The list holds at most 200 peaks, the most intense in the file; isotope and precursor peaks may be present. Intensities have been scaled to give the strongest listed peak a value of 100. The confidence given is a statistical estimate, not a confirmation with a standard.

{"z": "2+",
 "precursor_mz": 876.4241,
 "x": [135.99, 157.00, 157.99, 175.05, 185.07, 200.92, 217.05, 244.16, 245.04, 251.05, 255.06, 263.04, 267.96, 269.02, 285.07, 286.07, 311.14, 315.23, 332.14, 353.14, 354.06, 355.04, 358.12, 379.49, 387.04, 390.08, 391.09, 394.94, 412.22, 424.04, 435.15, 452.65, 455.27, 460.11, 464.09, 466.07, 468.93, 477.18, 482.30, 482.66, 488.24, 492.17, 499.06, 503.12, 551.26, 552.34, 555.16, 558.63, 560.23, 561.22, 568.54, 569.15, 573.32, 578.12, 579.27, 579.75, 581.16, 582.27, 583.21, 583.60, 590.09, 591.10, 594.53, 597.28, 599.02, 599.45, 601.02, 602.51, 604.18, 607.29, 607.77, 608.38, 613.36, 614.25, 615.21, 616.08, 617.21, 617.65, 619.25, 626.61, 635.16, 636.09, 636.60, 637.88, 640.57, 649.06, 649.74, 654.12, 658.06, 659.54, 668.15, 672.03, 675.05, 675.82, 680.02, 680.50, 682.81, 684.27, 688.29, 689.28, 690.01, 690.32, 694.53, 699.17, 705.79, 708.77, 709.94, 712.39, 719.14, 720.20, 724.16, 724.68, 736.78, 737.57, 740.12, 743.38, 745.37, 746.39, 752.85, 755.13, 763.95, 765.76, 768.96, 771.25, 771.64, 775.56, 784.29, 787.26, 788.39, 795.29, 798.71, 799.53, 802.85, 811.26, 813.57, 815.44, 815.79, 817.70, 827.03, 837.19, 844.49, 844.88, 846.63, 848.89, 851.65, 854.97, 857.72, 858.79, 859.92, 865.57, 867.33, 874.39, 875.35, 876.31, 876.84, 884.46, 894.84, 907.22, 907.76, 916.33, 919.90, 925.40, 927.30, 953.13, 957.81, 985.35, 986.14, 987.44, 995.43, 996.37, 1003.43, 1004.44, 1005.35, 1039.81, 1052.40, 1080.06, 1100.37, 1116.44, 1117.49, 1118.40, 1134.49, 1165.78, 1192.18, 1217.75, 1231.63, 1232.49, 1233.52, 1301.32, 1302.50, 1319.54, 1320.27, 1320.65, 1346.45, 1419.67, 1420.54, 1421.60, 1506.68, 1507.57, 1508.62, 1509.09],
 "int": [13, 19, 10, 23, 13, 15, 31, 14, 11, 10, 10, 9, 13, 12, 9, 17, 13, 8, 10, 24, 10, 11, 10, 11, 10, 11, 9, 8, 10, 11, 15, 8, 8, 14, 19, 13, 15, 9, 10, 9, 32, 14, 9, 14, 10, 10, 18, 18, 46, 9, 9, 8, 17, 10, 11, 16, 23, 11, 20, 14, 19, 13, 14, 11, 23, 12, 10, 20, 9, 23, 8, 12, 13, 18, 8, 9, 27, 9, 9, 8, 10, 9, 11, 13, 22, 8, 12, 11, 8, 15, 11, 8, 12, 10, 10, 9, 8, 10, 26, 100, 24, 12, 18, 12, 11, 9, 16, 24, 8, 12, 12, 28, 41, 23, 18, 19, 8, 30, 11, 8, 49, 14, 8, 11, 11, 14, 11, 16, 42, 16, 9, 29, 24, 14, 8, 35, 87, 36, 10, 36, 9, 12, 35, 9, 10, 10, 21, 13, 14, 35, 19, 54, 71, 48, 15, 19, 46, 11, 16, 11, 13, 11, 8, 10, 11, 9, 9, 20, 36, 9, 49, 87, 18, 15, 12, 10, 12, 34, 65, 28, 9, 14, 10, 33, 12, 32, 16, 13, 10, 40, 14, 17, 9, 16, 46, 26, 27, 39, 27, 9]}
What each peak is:
175.05,y1
503.12,y4
560.23,y5
689.28,y6
788.39,y7
1004.44,y9
1117.49,y10
1232.49,y11
1319.54,y12
1420.54,y13
1507.57,y14
245.04,b2
332.14,b3
635.16,b6
157.00,y1-H2O
285.07,y2-H2O
286.07,y2-NH3
987.44,y9-NH3
745.37,y14-H2O^2
617.21,b6-H2O
217.05,a2
492.17,a5
867.33,parent-H2O^2
561.22,y5 isotope
1005.35,y9 isotope
1118.40,y10 isotope
1233.52,y11 isotope
1421.60,y13 isotope
1508.62,y14 isotope
Sequences that fit:
* FPSTSDLESVQ[+0.9840]GSIQR (prob. 0.90)
Theoretical neutral mass: 1750.8374 Da; Precursor error: -2.1 ppm; Intensity explained: 24%; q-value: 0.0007; From protein: Phycobilisome protein (Tery_0996, Q117F0); Location: 18-33; Taxon: Trichodesmium erythraeum; Observed mass: 1750.834 Da

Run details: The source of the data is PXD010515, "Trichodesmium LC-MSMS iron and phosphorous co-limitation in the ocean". Organism(s): Trichodesmium erythraeum IMS101. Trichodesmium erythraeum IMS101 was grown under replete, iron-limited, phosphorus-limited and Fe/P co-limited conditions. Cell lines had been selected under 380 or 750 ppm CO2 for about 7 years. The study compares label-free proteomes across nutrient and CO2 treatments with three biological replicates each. The sample: strain: IMS101. Digestion protease: trypsin. Note that the instrument was Orbitrap Fusion. MS2 resolution: low (0.5 m/z tolerance).